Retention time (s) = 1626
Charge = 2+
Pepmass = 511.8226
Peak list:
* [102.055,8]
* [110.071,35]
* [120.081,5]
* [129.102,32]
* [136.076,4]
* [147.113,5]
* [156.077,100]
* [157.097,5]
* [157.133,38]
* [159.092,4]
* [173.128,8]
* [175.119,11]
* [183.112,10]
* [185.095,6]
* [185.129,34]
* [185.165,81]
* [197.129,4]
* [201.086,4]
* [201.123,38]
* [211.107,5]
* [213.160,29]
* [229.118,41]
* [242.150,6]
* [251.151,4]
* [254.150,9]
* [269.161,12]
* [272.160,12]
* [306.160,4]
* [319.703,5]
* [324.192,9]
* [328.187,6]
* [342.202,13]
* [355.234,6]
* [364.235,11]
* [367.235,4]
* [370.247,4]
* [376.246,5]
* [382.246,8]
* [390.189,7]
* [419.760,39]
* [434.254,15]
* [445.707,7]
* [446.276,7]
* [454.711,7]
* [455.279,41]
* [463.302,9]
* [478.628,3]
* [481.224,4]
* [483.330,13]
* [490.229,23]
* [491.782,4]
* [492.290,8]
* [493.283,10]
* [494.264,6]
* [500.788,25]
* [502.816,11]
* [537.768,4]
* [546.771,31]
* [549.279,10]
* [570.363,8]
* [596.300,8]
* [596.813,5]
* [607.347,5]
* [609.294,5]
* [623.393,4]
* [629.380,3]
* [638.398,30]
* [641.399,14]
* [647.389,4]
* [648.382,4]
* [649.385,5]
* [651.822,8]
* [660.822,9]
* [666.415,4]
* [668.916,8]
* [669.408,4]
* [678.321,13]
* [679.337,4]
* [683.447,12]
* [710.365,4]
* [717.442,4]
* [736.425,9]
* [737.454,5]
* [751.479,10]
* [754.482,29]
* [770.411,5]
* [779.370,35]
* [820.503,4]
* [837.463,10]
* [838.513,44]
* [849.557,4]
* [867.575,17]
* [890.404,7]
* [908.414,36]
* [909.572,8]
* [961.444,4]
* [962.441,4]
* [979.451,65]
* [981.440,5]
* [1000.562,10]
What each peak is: y1 +H at 156.077; y2 +L at 269.161; y3 +L at 382.246; y5 +KQ at 638.398; y5²⁺ at 319.703; y6 +L at 751.479; y6²⁺ at 376.246; y7 +S at 838.513; y7²⁺ at 419.760; y8²⁺ +A at 455.279; b2 +LA at 185.129; b3 +S at 272.160; b6 +LKQ at 641.399; b7 +L at 754.482; y2-H2O at 251.151; y3-H2O at 364.235; y4-H2O at 492.290; y7-H2O at 820.503; y8-H2O²⁺ at 446.276; b3-H2O at 254.150; b4-H2O at 367.235; b6-H2O at 623.393; b7-NH3 at 737.454; b8-H2O at 849.557; a2 at 157.133; prec-H2O²⁺ at 502.816; internal QLL at 355.234; internal LKQ at 370.247; internal LKQL at 483.330; immonium H at 110.071
Top candidate: LASLKQLLH
Confidence: 99%
Modifications: none
Chemical formula: C47H83N13O12
Precursor mass error: +2.2 ppm
Intensity explained: 40%
Cleavages seen: 7 of 8
From protein: S-adenosylmethionine synthase (metK, B2UR09)
Residues: 386-394
Species: Akkermansia muciniphila
Neutral mass: 1021.631 Da
Likely co-fragmented peptide: LVEVLAETEDKMR, 3+, precursor 511.61. Ions: y1 at 175.119; b2 at 213.160; y2 at 306.160; b3 at 342.202; y3 at 434.254; y4 at 549.279; y5 at 678.321; y6 at 779.370; y7 at 908.414; y8 at 979.451

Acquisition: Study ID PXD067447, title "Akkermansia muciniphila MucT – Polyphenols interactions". Taxonomy: Akkermansia muciniphila ATCC BAA-835. Sample details: strain: MucT (ATCC BAA-835); material: cells; medium: basal medium; treatment: vehicle control; time: 12 h. Peptides were generated by digestion with trypsin. The instrument was Orbitrap Exploris 480, and the fragmentation method was HCD.